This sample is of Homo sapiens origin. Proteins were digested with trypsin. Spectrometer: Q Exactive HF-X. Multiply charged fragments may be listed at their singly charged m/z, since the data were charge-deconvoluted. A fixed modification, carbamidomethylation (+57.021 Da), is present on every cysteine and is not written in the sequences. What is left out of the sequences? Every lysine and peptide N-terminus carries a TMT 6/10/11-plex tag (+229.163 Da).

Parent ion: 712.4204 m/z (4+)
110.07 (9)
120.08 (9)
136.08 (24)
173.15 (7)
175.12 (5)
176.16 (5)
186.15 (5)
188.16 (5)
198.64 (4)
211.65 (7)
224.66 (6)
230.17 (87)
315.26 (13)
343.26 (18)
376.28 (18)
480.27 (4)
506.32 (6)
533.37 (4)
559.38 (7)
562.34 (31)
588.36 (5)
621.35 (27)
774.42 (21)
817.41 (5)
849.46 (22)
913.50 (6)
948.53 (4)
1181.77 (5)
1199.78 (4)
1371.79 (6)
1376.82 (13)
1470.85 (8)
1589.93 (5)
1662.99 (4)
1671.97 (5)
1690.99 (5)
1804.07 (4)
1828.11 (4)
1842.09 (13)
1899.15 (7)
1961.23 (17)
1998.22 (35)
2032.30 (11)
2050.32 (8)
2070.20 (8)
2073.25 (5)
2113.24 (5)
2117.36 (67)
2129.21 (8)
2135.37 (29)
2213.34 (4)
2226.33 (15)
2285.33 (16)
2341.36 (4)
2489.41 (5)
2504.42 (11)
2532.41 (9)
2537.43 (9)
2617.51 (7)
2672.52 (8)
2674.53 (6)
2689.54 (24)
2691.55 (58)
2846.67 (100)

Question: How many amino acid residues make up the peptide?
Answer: It has 19 residues.

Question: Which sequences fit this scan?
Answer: LYDIDVAKVNTLIRPDGEK
Probability: 0.99
Other possibilities: nothing close

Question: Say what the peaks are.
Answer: 136.08 Y immonium, 230.17 cleaved tag, 315.26 a_1, 343.26 b_1, 376.28 y_1, 506.32 b_2, 562.34 y_3, 621.35 b_3, 774.42 y_5, 849.46 b_5, 913.50 y_6-NH3, 948.53 b_6, 1371.79 y_10, 1376.82 b_8, 1470.85 y_11, 1589.93 b_10, 1662.99 a_11, 1690.99 b_11, 1804.07 b_12, 1828.11 y_12, 1899.15 y_13, 1998.22 y_14, 2073.25 b_14, 2113.24 y_15, 2226.33 y_16, 2285.33 b_16, 2341.36 y_17, 2504.42 y_18, 2846.67 prec

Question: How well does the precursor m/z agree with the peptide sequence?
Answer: Theoretical m/z = 712.4203, thus error = +0.1 ppm.